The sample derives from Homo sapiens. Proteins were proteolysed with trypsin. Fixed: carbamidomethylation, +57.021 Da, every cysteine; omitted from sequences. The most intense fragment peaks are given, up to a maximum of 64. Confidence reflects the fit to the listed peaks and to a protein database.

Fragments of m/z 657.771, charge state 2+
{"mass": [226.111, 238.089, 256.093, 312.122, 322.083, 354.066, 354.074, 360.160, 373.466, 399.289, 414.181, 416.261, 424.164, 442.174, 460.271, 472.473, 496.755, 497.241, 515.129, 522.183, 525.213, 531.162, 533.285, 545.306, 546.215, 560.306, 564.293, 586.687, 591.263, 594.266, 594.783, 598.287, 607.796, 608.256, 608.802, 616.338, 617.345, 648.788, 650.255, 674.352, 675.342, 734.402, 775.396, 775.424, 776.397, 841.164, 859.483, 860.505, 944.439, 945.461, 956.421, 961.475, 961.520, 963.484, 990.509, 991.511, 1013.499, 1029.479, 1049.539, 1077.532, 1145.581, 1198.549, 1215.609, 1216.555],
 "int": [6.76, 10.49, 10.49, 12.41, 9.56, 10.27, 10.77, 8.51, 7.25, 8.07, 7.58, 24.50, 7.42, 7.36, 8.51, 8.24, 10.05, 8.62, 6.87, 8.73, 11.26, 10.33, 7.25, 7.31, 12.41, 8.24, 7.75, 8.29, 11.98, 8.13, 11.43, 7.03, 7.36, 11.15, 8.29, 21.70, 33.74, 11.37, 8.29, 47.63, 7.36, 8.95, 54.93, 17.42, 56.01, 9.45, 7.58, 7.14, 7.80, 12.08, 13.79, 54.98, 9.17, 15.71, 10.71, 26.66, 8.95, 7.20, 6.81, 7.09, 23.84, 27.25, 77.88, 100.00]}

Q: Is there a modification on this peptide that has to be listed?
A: The answer is yes: phosphorylation on S1.

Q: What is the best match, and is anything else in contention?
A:
1. S[Phospho]ADWTEELGAR: 99%

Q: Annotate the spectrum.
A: {"416.261": "y4", "545.306": "y5", "674.352": "y6", "775.396": "y7", "961.475": "y8", "354.074": "b3", "944.439": "y8-NH3", "256.093": "b3-H3PO4", "442.174": "b4-H3PO4"}

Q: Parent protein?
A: Formin-2 (FMN2, Q9NZ56), residues 482 to 492.

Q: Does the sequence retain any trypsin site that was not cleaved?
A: No site was missed.

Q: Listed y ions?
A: y4, y5, y6, y7 and y8.

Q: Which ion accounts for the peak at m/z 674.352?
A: The peak at m/z 674.352 comes from y6, that is, the last 6 residues (EELGAR), charge 1+.